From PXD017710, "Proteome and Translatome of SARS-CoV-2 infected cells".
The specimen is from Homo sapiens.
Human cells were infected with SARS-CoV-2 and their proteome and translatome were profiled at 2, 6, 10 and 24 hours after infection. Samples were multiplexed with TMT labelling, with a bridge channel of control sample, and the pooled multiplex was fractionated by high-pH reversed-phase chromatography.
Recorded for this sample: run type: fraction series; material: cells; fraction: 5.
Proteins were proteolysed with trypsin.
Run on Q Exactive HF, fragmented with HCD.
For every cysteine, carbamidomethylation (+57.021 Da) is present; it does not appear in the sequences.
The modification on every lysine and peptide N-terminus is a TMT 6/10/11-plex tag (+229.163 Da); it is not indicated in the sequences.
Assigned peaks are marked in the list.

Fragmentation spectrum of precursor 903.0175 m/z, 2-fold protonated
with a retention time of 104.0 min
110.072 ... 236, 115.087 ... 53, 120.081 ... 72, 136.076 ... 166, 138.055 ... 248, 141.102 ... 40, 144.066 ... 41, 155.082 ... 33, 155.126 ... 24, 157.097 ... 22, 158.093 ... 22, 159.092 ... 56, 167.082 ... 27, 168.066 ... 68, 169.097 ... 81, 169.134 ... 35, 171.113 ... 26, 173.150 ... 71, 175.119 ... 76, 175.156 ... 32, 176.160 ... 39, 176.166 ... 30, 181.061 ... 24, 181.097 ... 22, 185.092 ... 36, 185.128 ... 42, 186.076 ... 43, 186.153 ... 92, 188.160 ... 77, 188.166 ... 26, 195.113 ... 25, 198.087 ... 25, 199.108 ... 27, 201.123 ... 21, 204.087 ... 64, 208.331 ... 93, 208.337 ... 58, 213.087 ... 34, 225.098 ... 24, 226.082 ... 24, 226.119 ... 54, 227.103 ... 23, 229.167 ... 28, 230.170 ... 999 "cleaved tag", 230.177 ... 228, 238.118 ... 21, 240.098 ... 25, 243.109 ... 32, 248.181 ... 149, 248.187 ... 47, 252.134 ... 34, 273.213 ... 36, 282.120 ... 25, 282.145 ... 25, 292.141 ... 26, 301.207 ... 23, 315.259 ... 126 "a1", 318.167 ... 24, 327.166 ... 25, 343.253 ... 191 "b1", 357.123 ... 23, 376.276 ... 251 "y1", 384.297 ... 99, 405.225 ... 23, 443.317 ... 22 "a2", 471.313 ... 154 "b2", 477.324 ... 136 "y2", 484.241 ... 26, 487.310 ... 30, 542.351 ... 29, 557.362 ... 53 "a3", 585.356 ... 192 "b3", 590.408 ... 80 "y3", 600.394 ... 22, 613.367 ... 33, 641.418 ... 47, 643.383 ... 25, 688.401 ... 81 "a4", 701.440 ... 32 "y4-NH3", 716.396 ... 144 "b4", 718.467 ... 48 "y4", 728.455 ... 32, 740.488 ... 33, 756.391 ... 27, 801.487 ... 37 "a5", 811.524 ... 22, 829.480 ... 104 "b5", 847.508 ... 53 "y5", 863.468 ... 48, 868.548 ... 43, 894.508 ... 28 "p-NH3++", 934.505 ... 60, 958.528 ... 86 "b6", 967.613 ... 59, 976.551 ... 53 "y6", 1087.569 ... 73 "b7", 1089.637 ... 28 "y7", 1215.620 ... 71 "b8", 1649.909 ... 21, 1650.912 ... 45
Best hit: LQNMLEEQLTK
Reliability: 0.99
Elemental formula: C73[13C]8H139N17[15N]2O24S | Error: +1.9 ppm | Intensity explained: 44% | Backbone bonds with an ion: 10 of 10 | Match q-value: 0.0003 | From protein: GRIP1-associated protein 1 (GRIPAP1, Q4V328) | Protein positions: 795-805 | Organism: Homo sapiens | Measured neutral mass: 1804.020 Da